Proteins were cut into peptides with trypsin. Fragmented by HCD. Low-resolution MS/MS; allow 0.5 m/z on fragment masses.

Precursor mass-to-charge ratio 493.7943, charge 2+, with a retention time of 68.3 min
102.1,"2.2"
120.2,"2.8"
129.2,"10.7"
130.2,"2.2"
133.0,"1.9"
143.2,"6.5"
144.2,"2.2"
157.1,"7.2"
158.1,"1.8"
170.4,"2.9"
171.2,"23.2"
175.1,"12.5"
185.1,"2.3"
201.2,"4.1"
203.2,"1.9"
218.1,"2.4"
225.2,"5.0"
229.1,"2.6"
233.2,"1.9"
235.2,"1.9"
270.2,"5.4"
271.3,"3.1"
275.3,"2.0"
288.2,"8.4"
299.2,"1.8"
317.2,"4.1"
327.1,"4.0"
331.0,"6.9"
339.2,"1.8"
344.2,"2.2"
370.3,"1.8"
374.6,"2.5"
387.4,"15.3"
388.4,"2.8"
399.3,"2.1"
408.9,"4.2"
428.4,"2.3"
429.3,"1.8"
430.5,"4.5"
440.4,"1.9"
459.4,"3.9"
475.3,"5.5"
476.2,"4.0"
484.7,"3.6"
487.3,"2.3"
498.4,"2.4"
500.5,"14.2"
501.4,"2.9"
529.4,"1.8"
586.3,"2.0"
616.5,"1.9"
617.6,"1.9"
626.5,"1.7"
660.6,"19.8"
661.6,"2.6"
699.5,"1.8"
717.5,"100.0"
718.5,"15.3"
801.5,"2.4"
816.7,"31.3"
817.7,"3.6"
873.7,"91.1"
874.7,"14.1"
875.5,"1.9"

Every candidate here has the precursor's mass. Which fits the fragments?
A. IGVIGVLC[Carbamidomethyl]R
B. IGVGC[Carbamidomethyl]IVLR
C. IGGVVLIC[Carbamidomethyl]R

Candidate B. The counts of b and y ions that match are 8 for A, 15 for B and 8 for C.

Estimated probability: 99%
Fragment matches:
mz,ion
175.1,y1
288.2,y2
387.4,y3
500.5,y4
660.6,y5
717.5,y6
816.7,y7
408.9,y7 2+
873.7,y8
171.2,b2
487.3,b5
157.1,y1-H2O
143.2,a2
388.4,y3 isotope
501.4,y4 isotope
661.6,y5 isotope
718.5,y6 isotope
817.7,y7 isotope
874.7,y8 isotope